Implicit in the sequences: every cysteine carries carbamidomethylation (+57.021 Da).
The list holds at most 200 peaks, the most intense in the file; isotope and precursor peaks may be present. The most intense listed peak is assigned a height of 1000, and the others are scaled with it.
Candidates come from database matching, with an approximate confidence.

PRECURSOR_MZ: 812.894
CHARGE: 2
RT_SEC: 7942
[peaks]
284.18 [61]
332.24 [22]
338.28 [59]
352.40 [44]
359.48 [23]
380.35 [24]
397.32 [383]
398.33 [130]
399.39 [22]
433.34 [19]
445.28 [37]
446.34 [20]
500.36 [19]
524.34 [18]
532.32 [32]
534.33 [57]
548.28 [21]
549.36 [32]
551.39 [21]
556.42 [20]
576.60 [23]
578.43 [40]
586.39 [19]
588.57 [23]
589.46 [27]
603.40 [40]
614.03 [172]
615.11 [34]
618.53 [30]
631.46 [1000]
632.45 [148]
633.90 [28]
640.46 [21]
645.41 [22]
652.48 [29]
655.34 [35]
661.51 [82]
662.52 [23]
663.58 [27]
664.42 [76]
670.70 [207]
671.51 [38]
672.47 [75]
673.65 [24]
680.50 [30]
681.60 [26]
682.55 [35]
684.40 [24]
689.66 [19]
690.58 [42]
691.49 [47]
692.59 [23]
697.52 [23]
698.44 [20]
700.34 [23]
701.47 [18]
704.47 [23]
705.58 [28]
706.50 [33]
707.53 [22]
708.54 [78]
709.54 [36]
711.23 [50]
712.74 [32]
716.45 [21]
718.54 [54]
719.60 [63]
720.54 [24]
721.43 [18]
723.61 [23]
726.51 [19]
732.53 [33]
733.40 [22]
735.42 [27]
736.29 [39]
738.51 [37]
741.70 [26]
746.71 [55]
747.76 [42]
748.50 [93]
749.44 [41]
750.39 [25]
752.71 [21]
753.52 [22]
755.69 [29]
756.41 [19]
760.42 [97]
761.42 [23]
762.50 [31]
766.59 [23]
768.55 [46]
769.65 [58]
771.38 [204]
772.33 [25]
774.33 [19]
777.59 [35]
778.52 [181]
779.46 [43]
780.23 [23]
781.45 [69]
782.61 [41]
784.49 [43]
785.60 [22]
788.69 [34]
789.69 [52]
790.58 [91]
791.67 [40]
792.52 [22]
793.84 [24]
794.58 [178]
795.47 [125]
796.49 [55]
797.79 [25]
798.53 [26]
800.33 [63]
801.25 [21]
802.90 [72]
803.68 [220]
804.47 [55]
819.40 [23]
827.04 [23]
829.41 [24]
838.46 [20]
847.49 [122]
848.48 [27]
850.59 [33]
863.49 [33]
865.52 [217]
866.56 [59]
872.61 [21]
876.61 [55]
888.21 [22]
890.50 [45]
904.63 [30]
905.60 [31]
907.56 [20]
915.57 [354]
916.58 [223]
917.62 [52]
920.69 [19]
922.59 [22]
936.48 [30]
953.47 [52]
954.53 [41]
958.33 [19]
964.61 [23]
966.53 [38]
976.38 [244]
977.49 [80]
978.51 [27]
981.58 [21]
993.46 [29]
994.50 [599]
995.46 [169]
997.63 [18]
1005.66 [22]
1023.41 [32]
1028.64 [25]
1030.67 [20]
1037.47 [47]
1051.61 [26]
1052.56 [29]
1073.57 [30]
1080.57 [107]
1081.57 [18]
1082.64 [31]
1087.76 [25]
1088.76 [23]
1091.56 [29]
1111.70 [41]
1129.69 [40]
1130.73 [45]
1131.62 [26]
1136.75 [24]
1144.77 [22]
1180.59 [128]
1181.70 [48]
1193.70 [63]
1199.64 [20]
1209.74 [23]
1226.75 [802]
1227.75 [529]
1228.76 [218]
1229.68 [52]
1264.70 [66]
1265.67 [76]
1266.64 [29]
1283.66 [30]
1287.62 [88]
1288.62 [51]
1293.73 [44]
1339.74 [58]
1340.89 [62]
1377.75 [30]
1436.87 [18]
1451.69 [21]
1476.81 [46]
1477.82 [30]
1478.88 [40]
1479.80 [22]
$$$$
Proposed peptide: AMELWESFPPVYR
Match confidence: 0.99
Share of listed intensity explained: 24%
Bond coverage: 7 of 12
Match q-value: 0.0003
From protein: Kynurenine 3-monooxygenase (KMO, K1Q2T3)
Location: 437-449
Species: Magallana gigas
Neutral mass: 1623.773 Da
Residues whose order the peaks leave open: A1-E3, W5-E6, P10-V11, Y12-R13
Ions assigned:
* 332.24 = b3
* 338.28 = y2
* 445.28 = b4
* 534.33 = y4
* 603.40 = a5
* 631.46 = y5
* 632.45 = y5 isotope
* 760.42 = b6
* 778.52 = y6
* 779.46 = y6 isotope
* 829.41 = b7-H2O
* 847.49 = b7
* 865.52 = y7
* 866.56 = y7 isotope
* 994.50 = y8 or b8
* 1073.57 = b9-H2O
* 1091.56 = b9
* 1180.59 = y9
* 1181.70 = y9 isotope
* 1287.62 = b11
* 1288.62 = b11 isotope
* 1293.73 = y10

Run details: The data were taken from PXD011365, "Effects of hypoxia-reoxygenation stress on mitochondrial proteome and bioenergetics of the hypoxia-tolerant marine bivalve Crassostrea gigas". The origin of the sample is Magallana gigas. Recorded for this sample: material: gill mitochondria; extract: phosphoprotein-enriched mitochondrial proteins. Cleavage enzyme: trypsin. The data were collected using CID fragmentation. MS2 resolution: low (0.5 m/z tolerance).